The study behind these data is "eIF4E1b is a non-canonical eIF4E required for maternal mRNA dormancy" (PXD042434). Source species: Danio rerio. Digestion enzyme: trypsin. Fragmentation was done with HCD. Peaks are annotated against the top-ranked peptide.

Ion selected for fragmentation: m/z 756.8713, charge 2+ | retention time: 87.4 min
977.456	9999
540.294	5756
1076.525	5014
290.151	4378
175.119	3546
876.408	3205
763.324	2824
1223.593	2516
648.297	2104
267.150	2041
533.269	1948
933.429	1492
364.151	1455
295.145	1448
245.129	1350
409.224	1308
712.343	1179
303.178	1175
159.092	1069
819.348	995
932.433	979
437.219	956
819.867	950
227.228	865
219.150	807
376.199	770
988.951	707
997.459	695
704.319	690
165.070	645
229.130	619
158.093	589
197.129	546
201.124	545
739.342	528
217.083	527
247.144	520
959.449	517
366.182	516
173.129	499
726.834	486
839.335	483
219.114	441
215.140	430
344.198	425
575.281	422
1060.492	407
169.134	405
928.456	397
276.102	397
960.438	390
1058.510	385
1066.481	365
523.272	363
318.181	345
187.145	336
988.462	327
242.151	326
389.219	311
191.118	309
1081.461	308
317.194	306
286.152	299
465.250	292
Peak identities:
158.093: y1-NH3
173.129: internal VT-CO
175.119: y1
187.145: internal TL-CO
191.118: internal AF-CO
197.129: internal TL-H2O
201.124: internal VT
215.140: internal TL
217.083: internal DT
219.114: internal AF
219.150: internal FV-CO
247.144: internal FV
267.150: internal FF-CO
286.152: y2-NH3
290.151: b3
295.145: internal FF
303.178: y2
366.182: internal AFF
409.224: a4
437.219: b4
465.250: internal AFFV
533.269: y4
648.297: y5
712.343: y12-H2O 2+
763.324: y6
876.408: y7
959.449: y8-H2O
960.438: y8-NH3
977.456: y8
1058.510: y9-H2O
1076.525: y9
1223.593: y10
Candidates, best first:
  AAFFVTLDDTEQR [near certain, 99%]
Mods: none; Chemical formula: C67H101N17O23; Calculated mass: 1511.7256 Da; Cleavages seen: 9 of 12; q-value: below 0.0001